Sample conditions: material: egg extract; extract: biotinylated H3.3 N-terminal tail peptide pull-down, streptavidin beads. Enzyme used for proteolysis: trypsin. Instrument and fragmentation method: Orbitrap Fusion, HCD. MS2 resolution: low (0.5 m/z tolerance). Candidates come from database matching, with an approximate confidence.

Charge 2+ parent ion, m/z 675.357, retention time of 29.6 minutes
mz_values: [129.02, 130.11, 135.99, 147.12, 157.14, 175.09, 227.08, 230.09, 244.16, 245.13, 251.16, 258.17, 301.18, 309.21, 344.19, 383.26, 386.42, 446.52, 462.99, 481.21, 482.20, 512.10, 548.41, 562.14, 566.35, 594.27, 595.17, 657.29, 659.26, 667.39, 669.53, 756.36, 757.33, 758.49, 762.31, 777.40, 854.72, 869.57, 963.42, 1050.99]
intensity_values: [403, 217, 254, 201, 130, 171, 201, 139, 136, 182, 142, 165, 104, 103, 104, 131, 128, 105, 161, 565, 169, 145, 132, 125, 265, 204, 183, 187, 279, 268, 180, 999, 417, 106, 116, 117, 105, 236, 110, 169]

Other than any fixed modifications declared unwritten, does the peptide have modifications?
Yes, the peptide is modified: acetylation on the N-terminus.

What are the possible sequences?
* (+42.01)-TTVHIPPSAQEK (99%)

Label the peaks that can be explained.
y1 +K: 147.12
y5: 562.14
y6 +P: 659.26
y7 +P: 756.36
y8 +I: 869.57
b2 +(+42.01)-TT: 245.13
b3 +V: 344.19
b4 +H: 481.21
b5 +I: 594.27
y1-H2O: 129.02
y2-H2O: 258.17
b2-H2O: 227.08
a5: 566.35
b4 13C: 482.20
y7 13C: 757.33

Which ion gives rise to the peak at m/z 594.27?
That peak, m/z 594.27, is b5: the first 5 residues (TTVHI), charge 1+.

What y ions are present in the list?
y1, y5, y6, y7 and y8.

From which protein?
Proteasome activator complex subunit 1 (psme1.L, Q640X8), residues 2 to 13 (other genes whose proteins hold it: 2).